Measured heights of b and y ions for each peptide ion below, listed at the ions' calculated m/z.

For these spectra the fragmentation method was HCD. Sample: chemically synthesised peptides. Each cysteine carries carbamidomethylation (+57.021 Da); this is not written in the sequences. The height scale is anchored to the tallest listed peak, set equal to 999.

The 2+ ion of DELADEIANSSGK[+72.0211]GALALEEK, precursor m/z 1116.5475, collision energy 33
147.113 212 y1
245.077 999 b2
276.155 384 y2
358.161 754 b3
405.198 182 y3
429.198 532 b4
518.282 453 y4
544.225 189 b5
589.319 626 y5
673.268 496 b6
702.403 334 y6
773.440 194 y7
786.352 140 b7
830.462 556 y8
857.389 107 b8
1030.578 158 y9
1087.599 345 y10
1174.631 462 y11
1261.663 438 y12
1375.706 631 y13
1446.743 960 y14
1559.828 149 y15
1803.897 133 y17

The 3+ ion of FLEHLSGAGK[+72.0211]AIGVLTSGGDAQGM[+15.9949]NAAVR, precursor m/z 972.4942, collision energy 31
175.119 886 y1
261.160 73 b2
274.187 354 y2
345.224 405 y3
364.192 13 b6^2+
416.262 312 y4
467.232 67 y9^2+
527.261 275 b4
530.305 309 y5
553.256 56 y11^2+
556.790 568 b10^2+
581.767 45 y12^2+
592.309 650 b11^2+
625.283 85 y13^2+
640.345 343 b5
648.851 211 b12^2+
675.807 150 y14^2+
677.362 603 b13^2+
726.896 184 b14^2+
727.377 411 b6
732.349 64 y15^2+
734.361 999 y7
784.399 70 b7
810.394 136 y17^2+
833.962 79 b16^2+
855.436 303 b8
862.420 483 y8
905.989 19 b18^2+
912.457 164 b9
933.457 399 y9
1048.484 243 y10
1105.505 313 y11
1112.573 438 b10
1120.071 10 b23^2+
1162.527 432 y12
1183.611 546 b11
1195.111 8 y25^2+
1249.559 639 y13
1296.695 476 b12
1321.648 12 b27^2+
1350.607 721 y14
1353.716 291 b13
1452.785 246 b14
1463.691 214 y15
1562.759 69 y16
1565.869 15 b15
1619.781 95 y17
1666.916 13 b16

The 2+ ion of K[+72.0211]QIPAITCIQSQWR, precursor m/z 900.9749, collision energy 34
175.119 79 y1
329.182 999 b2
361.198 29 y2
442.266 348 b3
489.257 17 y3
576.289 54 y4
610.356 31 b5
704.347 77 y5
817.432 46 y6

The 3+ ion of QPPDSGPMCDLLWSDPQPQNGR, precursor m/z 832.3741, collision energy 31
175.119 135 y1
226.119 383 b2
232.140 72 y2
237.625 9 y4^2+
286.151 109 y5^2+
323.171 4 b3
346.183 89 y3
350.180 7 y6^2+
398.707 124 y7^2+
456.220 97 y8^2+
474.242 47 y4
499.736 42 y9^2+
525.230 9 b5
571.295 658 y5
582.252 31 b6
592.776 33 y10^2+
679.305 12 b7
699.353 36 y6
705.860 3 y12^2+
796.406 999 y7
810.345 68 b8
911.433 228 y8
970.376 4 b9
998.465 259 y9
1085.403 55 b10
1135.502 19 y20^2+
1184.544 204 y10
1198.487 152 b11
1297.628 40 y11
1311.571 105 b12
1497.650 13 b13

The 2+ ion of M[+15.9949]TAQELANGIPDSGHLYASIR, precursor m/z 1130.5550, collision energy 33
175.119 120 y1
249.090 167 b2
288.203 29 y2
320.127 40 b3
375.235 42 y3
446.272 87 y4
448.186 40 b4
577.229 62 b5
608.309 27 y11^2+
609.336 86 y5
690.313 30 b6
722.420 56 y6
859.478 44 y7
916.500 39 y8
932.414 31 b9
1003.532 320 y9
1045.498 45 b10
1118.559 47 y10
1215.612 999 y11
1328.696 35 y12
1385.717 170 y13
1499.760 178 y14
1570.797 169 y15
1683.881 57 y16
1812.924 45 y17

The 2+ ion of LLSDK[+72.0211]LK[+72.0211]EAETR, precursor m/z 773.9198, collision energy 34
175.119 97 y1
227.175 262 b2
276.167 242 y2
314.207 94 b3
405.209 127 y3
429.234 77 b4
459.748 7 y7^2+
476.246 272 y4
559.806 66 y8^2+
605.289 442 y5
617.320 12 y9^2+
629.350 93 b5
660.836 7 y10^2+
717.378 23 y11^2+
742.435 16 b6
805.405 790 y6
918.489 620 y7
942.551 10 b7
1118.605 280 y8
1233.632 279 y9
1320.664 999 y10
1433.748 44 y11

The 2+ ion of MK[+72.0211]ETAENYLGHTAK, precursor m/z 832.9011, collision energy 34
147.113 193 y1
218.150 69 y2
319.198 209 y3
332.164 945 b2
456.257 221 y4
461.206 533 b3
513.278 503 y5
626.362 245 y6
767.381 114 y13^2+
789.425 174 y7
903.468 252 y8
1032.511 340 y9
1103.548 370 y10
1204.596 686 y11
1333.638 999 y12

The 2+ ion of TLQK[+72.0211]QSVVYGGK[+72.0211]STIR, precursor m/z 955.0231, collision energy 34
175.119 322 y1
215.139 197 b2
288.203 70 y2
343.198 165 b3
389.251 48 y3
476.283 109 y4
543.314 136 b4
671.372 35 b5
676.399 29 y5
733.420 122 y6
758.404 31 b6
790.442 547 y7
953.505 999 y8
1052.573 927 y9
1151.642 362 y10
1238.674 951 y11
1366.733 710 y12
1566.849 338 y13
1694.907 61 y14

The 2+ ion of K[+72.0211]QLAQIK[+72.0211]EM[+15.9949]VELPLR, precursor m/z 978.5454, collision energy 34
175.119 192 y1
288.203 22 y2
329.182 999 b2
385.256 588 y3
442.266 624 b3
498.340 365 y4
513.303 193 b4
627.382 144 y5
641.362 70 b5
726.451 87 y6
754.446 26 b6
873.486 56 y7
1002.529 120 y8
1202.645 177 y9
1315.729 111 y10
1443.788 64 y11
1514.825 105 y12

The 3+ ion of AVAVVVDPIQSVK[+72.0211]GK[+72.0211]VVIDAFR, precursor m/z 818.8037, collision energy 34
171.113 210 b2
175.119 134 y1
242.150 346 b3
311.171 9 y5^2+
322.187 36 y2
341.218 287 b4
393.224 180 y3
440.287 142 b5
508.251 118 y4
539.355 29 b6
621.336 150 y5
638.867 11 y10^2+
654.382 50 b7
720.404 247 y6
751.435 12 b8
818.469 56 b15^2+
819.472 999 y7
864.519 15 b9
901.015 19 y15^2+
1019.588 69 y8
1076.610 389 y9
1079.609 24 b11
1276.726 255 y10
1375.794 66 y11
1462.826 126 y12
1590.885 34 y13
1703.969 12 y14

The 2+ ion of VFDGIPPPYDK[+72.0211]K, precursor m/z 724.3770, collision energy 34
147.113 71 y1
247.144 358 b2
347.229 73 y2
362.171 38 b3
410.216 48 y6^2+
419.193 163 b4
458.742 55 y7^2+
462.256 55 y3
532.277 60 b5
625.319 11 y4
722.372 165 y5
819.425 363 y6
916.477 999 y7